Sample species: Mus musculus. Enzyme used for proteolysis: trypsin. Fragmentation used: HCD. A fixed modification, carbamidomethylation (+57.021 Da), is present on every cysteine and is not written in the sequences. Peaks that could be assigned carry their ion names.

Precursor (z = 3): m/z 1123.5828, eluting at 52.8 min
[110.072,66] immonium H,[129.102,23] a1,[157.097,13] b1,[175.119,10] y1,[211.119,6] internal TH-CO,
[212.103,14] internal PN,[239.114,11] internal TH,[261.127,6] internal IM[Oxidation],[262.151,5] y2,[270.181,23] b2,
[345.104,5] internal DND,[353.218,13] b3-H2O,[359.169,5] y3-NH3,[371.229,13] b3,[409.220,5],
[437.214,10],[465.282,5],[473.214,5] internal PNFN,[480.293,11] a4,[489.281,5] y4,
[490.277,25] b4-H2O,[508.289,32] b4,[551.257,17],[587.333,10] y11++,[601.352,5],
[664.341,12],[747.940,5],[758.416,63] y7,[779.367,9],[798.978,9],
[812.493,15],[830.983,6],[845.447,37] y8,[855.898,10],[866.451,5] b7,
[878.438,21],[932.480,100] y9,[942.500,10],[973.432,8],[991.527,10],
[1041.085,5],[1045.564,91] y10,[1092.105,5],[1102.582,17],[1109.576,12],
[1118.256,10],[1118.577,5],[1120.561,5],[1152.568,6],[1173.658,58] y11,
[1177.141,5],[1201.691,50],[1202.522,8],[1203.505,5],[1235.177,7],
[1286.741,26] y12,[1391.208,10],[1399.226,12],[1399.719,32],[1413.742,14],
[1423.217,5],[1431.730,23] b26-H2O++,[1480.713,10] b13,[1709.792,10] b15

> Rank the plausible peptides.
#1 [Carbamyl]-IITHPNFNGNTLDNDIM[Oxidation]LIKLSSPATLNSR [probable, 90%]